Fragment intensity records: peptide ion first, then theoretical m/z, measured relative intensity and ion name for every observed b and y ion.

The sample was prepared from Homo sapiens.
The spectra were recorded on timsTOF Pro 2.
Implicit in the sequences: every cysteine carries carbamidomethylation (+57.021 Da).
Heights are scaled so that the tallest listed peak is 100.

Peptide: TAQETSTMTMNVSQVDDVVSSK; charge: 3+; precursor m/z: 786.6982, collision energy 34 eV
301.151=35 b3 | 321.177=64 y3 | 420.245=20 y4 | 424.722=36 y8²⁺ | 430.193=65 b4 | 488.751=63 y9²⁺ | 519.314=37 y5 | 531.241=26 b5 | 532.267=41 y10²⁺ | 581.801=42 y11²⁺ |
618.273=25 b6 | 634.341=47 y6 | 638.823=41 y12²⁺ | 719.321=28 b7 | 749.368=100 y7 | 820.387=31 y15²⁺ | 848.436=33 y8 | 850.361=32 b8 | 951.409=32 b9 | 976.495=31 y9 |
1063.527=72 y10 | 1082.449=24 b10 | 1162.595=32 y11 | 1196.492=31 b11 | 1276.638=20 y12 | 1295.561=16 b12 | 1407.678=16 y13 | 1508.726=20 y14

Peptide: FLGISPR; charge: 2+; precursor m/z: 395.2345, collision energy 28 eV
261.160=6 b2 | 272.172=21 y2 | 359.204=4 y3 | 431.265=4 b4 | 518.297=4 b5 | 529.309=100 y5 | 642.393=34 y6

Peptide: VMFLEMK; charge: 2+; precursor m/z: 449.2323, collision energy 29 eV
278.153=87 y2 | 407.196=100 y3 | 520.280=68 y4 | 667.348=82 y5 | 798.389=83 y6